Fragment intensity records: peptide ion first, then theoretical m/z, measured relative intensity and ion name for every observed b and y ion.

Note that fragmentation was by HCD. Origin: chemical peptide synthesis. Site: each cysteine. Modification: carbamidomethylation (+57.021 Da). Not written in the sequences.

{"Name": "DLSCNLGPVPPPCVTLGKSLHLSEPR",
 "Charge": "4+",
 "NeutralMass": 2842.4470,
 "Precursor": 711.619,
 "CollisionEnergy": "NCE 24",
 "m_z": [175.119, 229.118, 272.172, 316.150, 369.698, 446.589, 476.181, 488.246, 562.315, 565.307, 590.224, 597.658, 601.330, 618.857, 630.008, 663.031, 669.380, 695.382, 703.308, 714.389, 718.915, 738.389, 752.084, 760.329, 790.098, 798.930, 843.442, 847.456, 857.382, 872.453, 895.983, 944.509, 956.451, 994.043, 1042.570, 1053.503, 1071.080, 1123.622],
 "RelativeIntensity": [1, 4, 7, 2, 1, 1, 1, 1, 1, 3, 3, 8, 1, 1, 100, 1, 2, 2, 8, 7, 1, 1, 1, 5, 1, 1, 1, 8, 1, 1, 12, 23, 4, 1, 1, 1, 1, 1],
 "label": ["y1", "b2", "y2", "b3", "y6^2", "y12^3", "b4", "y4", "y10^2", "y15^3", "b5", "y16^3", "y5", "y11^2", "y17^3", "y18^3", "y12^2", "y19^3", "b6", "y20^3", "y13^2", "y6", "y21^3", "b7", "y22^3", "y14^2", "y23^3", "y15^2", "b8", "y24^3", "y16^2", "y17^2", "b9", "y18^2", "y19^2", "b10", "y20^2", "y10"]}

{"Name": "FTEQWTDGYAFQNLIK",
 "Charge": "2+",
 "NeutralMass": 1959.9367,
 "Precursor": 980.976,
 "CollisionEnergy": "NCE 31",
 "m_z": [147.113, 249.123, 260.197, 373.281, 378.166, 487.324, 506.225, 615.382, 692.304, 762.451, 793.352, 833.488, 996.551, 1053.573, 1168.600, 1269.647, 1455.727],
 "RelativeIntensity": [21, 45, 22, 15, 16, 36, 36, 25, 16, 42, 8, 57, 23, 62, 59, 100, 57],
 "label": ["y1", "b2", "y2", "y3", "b3", "y4", "b4", "y5", "b5", "y6", "b6", "y7", "y8", "y9", "y10", "y11", "y12"]}

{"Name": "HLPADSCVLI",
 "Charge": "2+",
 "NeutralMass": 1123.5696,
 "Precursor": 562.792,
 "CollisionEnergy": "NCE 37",
 "m_z": [132.102, 245.186, 251.150, 419.240, 534.267, 621.299, 781.330, 880.398],
 "RelativeIntensity": [100, 37, 73, 32, 35, 28, 91, 71],
 "label": ["y1", "y2", "b2", "b4", "b5", "b6", "b7", "b8"]}

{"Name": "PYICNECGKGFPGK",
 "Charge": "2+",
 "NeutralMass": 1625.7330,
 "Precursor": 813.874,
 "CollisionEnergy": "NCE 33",
 "m_z": [147.113, 204.134, 261.123, 301.187, 374.207, 448.255, 505.277, 534.238, 627.274, 683.816, 690.393, 765.347, 777.324, 850.424, 937.354, 979.467, 1093.510, 1122.471, 1253.540, 1326.561, 1366.624],
 "RelativeIntensity": [14, 20, 91, 100, 14, 7, 14, 4, 7, 9, 12, 7, 6, 11, 5, 8, 15, 4, 35, 20, 18],
 "label": ["y1", "y2", "b2", "y3", "b3", "y4", "y5", "b4", "y11^2", "y12^2", "y7", "y13^2", "b6", "y8", "b7", "y9", "y10", "b9", "y11", "b11", "y12"]}

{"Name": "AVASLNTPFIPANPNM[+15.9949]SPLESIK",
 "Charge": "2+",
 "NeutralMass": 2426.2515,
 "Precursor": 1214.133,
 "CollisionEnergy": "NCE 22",
 "m_z": [147.113, 171.113, 242.150, 260.197, 329.182, 347.229, 442.266, 476.271, 556.309, 657.357, 686.408, 707.356, 754.409, 773.440, 885.958, 901.478, 920.476, 936.482, 993.504, 1014.562, 1034.519, 1050.046, 1093.562, 1111.615, 1129.080, 1131.571, 1182.652, 1245.614, 1296.695, 1316.651, 1413.704, 1526.788, 1654.826, 1673.857, 1741.858, 1770.909, 1871.957, 1986.000],
 "RelativeIntensity": [1, 1, 1, 2, 4, 9, 6, 3, 10, 52, 10, 2, 1, 8, 9, 10, 2, 5, 4, 64, 1, 2, 3, 1, 2, 25, 8, 8, 8, 1, 100, 5, 1, 1, 1, 21, 2, 1],
 "label": ["y1", "b2", "b3", "y2", "b4", "y3", "b5", "y4", "b6", "b7", "y6", "y13^2", "b8", "y7", "y16^2", "b9", "y8", "y17^2", "y18^2", "b10", "y9", "y19^2", "y20^2", "b11", "y21^2", "y10", "b12", "y11", "b13", "y12", "y13", "y14", "b16", "y15", "b17", "y16", "y17", "y18"]}

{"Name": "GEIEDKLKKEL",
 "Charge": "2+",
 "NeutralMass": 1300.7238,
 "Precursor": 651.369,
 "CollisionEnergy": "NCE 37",
 "m_z": [132.102, 187.071, 261.145, 300.155, 389.239, 437.274, 501.795, 517.334, 544.225, 558.337, 585.822, 630.419, 758.513, 785.404, 873.540, 1002.583, 1041.594, 1115.667],
 "RelativeIntensity": [27, 100, 5, 27, 38, 6, 17, 39, 8, 32, 11, 20, 17, 31, 25, 35, 9, 11],
 "label": ["y1", "b2", "y2", "b3", "y3", "y7^2", "y8^2", "y4", "b5", "y9^2", "b10^2", "y5", "y6", "b7", "y7", "y8", "b9", "y9"]}

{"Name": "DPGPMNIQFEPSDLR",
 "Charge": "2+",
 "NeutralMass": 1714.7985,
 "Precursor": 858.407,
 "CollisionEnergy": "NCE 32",
 "m_z": [175.119, 213.087, 270.108, 288.203, 367.161, 403.230, 490.262, 498.202, 587.315, 612.245, 716.357, 723.856, 725.329, 752.367, 800.893, 853.387, 863.426, 991.484, 1000.456, 1104.568, 1129.498, 1218.611, 1313.583, 1349.652, 1428.610, 1446.705, 1503.726],
 "RelativeIntensity": [13, 11, 8, 100, 4, 3, 2, 10, 79, 12, 29, 13, 17, 4, 15, 5, 55, 78, 3, 37, 4, 37, 1, 11, 1, 15, 19],
 "label": ["y1", "b2", "b3", "y2", "b4", "y3", "y4", "b5", "y5", "b6", "y6", "y12^2", "b7", "y13^2", "y14^2", "b8", "y7", "y8", "b9", "y9", "b10", "y10", "b12", "y11", "b13", "y12", "y13"]}

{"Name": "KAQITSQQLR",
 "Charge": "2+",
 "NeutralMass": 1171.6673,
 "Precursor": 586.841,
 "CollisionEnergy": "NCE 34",
 "m_z": [175.119, 200.139, 288.203, 328.198, 416.262, 441.282, 631.352, 732.400, 845.484, 973.543, 1044.580],
 "RelativeIntensity": [100, 17, 31, 15, 10, 12, 58, 70, 39, 38, 54],
 "label": ["y1", "b2", "y2", "b3", "y3", "b4", "y5", "y6", "y7", "y8", "y9"]}

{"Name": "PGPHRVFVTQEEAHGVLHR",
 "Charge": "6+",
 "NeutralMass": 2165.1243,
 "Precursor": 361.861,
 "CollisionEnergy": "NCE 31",
 "m_z": [155.081, 156.593, 175.119, 182.436, 213.135, 215.459, 240.142, 263.821, 264.482, 273.151, 291.180, 312.178, 322.685, 359.709, 389.193, 395.228, 396.219, 425.262, 445.753, 459.749, 496.277, 524.330, 529.267, 545.294, 581.352, 644.363, 718.411, 789.448, 791.431, 890.500],
 "RelativeIntensity": [16, 8, 59, 4, 6, 2, 11, 4, 5, 58, 9, 54, 45, 51, 2, 13, 71, 57, 13, 9, 1, 16, 1, 13, 100, 7, 12, 5, 11, 1],
 "label": ["b2", "y2^2", "y1", "b5^3", "y3^2", "b6^3", "y6^3", "y7^3", "b7^3", "b5^2", "y5^2", "y2", "b6^2", "y6^2", "b4", "y7^2", "b7^2", "y3", "b8^2", "y8^2", "b9^2", "y4", "b14^3", "b5", "y5", "b6", "y6", "y7", "b7", "b8"]}

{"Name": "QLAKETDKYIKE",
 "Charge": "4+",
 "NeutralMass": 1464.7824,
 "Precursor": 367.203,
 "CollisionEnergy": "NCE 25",
 "m_z": [148.060, 242.150, 276.155, 276.655, 299.496, 340.703, 385.208, 389.239, 397.552, 398.216, 408.887, 440.250, 446.582, 448.740, 513.261, 552.303, 577.309, 595.824, 612.827, 680.398, 896.472],
 "RelativeIntensity": [63, 13, 61, 30, 5, 30, 41, 38, 5, 17, 100, 35, 24, 59, 39, 30, 18, 4, 15, 7, 5],
 "label": ["y1", "b2", "y2", "y4^2", "y7^3", "y5^2", "y9^3", "y3", "b10^3", "y6^2", "y10^3", "b11^3", "y11^3", "y7^2", "y8^2", "y4", "y9^2", "b10^2", "y10^2", "y5", "y7"]}

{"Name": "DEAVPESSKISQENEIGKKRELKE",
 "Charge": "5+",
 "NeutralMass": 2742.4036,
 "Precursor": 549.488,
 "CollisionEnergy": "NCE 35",
 "m_z": [148.060, 245.077, 276.155, 316.114, 367.564, 389.239, 401.743, 415.182, 448.593, 465.790, 494.301, 512.235, 518.282, 528.764, 534.293, 550.843, 563.304, 615.364, 643.697, 672.386, 672.708, 674.383, 701.718, 736.907, 744.733, 777.083, 800.936, 802.478, 844.452, 900.994, 930.573, 965.042, 987.595, 1008.558, 1052.074, 1100.679, 1116.595],
 "RelativeIntensity": [19, 100, 8, 56, 2, 3, 1, 5, 1, 3, 14, 1, 1, 1, 1, 17, 3, 4, 5, 11, 3, 3, 21, 8, 17, 25, 4, 4, 21, 10, 1, 2, 7, 1, 4, 1, 2],
 "label": ["y1", "b2", "y2", "b3", "y9^3", "y3", "y6^2", "b4", "y11^3", "y7^2", "y8^2", "b5", "y4", "b10^2", "y13^3", "y9^2", "y14^3", "y10^2", "y16^3", "y11^2", "y17^3", "y5", "y18^3", "y12^2", "y19^3", "y20^3", "y13^2", "y6", "y14^2", "y15^2", "y7", "y16^2", "y8", "y17^2", "y18^2", "y9", "y19^2"]}

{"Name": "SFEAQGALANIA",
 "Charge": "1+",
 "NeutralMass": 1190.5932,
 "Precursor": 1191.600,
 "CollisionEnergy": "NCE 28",
 "m_z": [235.108, 317.182, 364.150, 388.219, 435.187, 501.303, 563.246, 572.340, 620.267, 629.362, 691.305, 757.420, 804.389, 828.457, 875.426, 989.469, 1102.553],
 "RelativeIntensity": [21, 4, 28, 2, 36, 5, 38, 4, 28, 6, 100, 10, 73, 4, 65, 41, 98],
 "label": ["b2", "y3", "b3", "y4", "b4", "y5", "b5", "y6", "b6", "y7", "b7", "y8", "b8", "y9", "b9", "b10", "b11"]}

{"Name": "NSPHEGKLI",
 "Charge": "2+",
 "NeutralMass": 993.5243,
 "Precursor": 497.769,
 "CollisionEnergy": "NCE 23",
 "m_z": [132.102, 202.082, 245.186, 299.135, 348.706, 373.281, 375.680, 397.232, 430.302, 432.222, 436.194, 440.748, 559.345, 565.237, 622.258, 696.404, 750.353, 793.457, 863.437, 880.489],
 "RelativeIntensity": [11, 24, 18, 3, 11, 1, 5, 100, 6, 42, 5, 15, 6, 7, 3, 8, 18, 41, 9, 1],
 "label": ["y1", "b2", "y2", "b3", "y6^2", "y3", "b7^2", "y7^2", "y4", "b8^2", "b4", "y8^2", "y5", "b5", "b6", "y6", "b7", "y7", "b8", "y8"]}

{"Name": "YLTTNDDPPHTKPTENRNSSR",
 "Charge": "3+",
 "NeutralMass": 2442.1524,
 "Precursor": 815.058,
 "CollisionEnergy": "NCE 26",
 "m_z": [277.155, 367.189, 530.760, 645.331, 713.861, 762.387, 810.914, 823.347, 868.427, 982.962, 1033.486, 1084.010],
 "RelativeIntensity": [9, 2, 8, 4, 2, 3, 100, 12, 6, 5, 6, 14],
 "label": ["b2", "y6^2", "y9^2", "y11^2", "y12^2", "y13^2", "y14^2", "b7", "y15^2", "y17^2", "y18^2", "y19^2"]}